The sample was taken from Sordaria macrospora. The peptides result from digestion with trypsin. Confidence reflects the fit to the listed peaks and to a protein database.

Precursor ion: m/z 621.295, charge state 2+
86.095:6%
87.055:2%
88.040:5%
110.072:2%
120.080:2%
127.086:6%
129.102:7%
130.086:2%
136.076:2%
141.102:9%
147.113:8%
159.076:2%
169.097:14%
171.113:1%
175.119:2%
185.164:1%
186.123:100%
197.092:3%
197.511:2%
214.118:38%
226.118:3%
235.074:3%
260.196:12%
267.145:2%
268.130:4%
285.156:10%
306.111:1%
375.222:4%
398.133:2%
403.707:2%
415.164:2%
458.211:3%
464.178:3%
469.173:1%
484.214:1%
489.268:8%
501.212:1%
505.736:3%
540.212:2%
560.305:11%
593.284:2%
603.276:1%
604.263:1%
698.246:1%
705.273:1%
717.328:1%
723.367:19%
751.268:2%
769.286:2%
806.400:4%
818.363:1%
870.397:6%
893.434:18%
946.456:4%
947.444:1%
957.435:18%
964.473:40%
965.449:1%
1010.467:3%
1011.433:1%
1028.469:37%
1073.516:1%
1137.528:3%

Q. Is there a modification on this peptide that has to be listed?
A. Yes: oxidation on M5.

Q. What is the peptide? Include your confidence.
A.
- NVASM(ox)YANDLK 99%

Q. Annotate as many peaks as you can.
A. 147.113 y1, 260.196 y2, 375.222 y3, 489.268 y4, 560.305 y5, 723.367 y6, 870.397 y7, 957.435 y8, 1028.469 y9, 214.118 b2, 285.156 b3, 129.102 y1-H2O, 130.086 y1-NH3, 806.400 y7-CH4SO, 893.434 y8-CH4SO, 964.473 y9-CH4SO, 1010.467 y9-H2O, 1011.433 y9-NH3, 505.736 y9-H2O^2+, 197.092 b2-NH3, 267.145 b3-H2O, 268.130 b3-NH3, 501.212 b5-H2O, 87.055 a1, 186.123 a2, 159.076 internal AS, 171.113 internal VA, 235.074 internal SM(ox), 306.111 internal ASM(ox), 464.178 internal YAND, 469.173 internal ASM(ox)Y, 86.095 Imm-L/I, 88.040 Imm-D, 136.076 Imm-Y